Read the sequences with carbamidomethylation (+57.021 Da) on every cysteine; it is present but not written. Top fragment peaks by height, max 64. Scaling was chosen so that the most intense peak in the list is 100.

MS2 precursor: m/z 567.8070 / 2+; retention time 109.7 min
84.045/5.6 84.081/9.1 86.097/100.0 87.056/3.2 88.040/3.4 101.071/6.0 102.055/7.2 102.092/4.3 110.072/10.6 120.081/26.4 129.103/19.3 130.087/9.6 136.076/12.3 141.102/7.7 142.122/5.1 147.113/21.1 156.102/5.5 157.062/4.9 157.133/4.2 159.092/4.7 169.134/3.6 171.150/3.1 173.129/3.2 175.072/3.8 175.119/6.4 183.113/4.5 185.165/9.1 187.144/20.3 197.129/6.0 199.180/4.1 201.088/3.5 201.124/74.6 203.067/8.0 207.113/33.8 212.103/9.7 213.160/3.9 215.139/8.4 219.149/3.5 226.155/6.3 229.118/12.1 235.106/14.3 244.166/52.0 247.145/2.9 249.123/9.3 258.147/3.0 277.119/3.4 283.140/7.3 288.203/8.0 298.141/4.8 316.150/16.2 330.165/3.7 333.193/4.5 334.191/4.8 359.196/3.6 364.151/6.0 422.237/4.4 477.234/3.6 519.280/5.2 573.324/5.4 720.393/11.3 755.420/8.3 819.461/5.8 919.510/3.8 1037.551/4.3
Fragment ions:
m/z 147.113: y1 +K
m/z 244.166: y2 +P
m/z 359.196: y3 +D
m/z 573.324: y5 +TI
m/z 720.393: y6 +F
m/z 819.461: y7 +V
m/z 203.067: b2 +SD
m/z 316.150: b3 +I
m/z 129.103: y1-H2O
m/z 130.087: y1-NH3
m/z 226.155: y2-H2O
m/z 298.141: b3-H2O
m/z 175.072: a2
m/z 330.165: TID internal
m/z 477.234: FTID internal
m/z 84.081: imm. K-NH3
m/z 86.097: imm. L/I
m/z 88.040: imm. D
m/z 120.081: imm. F
Candidate: SDIVFTIDPK, probability 0.99
Molecular formula: C52H83N11O17
Precursor error: +2.3 ppm
Matched intensity: 45%
Protein match: DIS3-like exonuclease 2 (disl-2, Q09568)
Position in protein: 338-347
Precursor neutral mass: 1133.599 Da
Stretches of unproven order: S1-D2, T6-I7

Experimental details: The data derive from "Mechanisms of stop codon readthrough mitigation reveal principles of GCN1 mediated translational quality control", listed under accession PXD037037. Species in the dataset: Caenorhabditis elegans and Homo sapiens. The proteins had been digested by trypsin. Note that the data were acquired on Q Exactive HF with HCD fragmentation.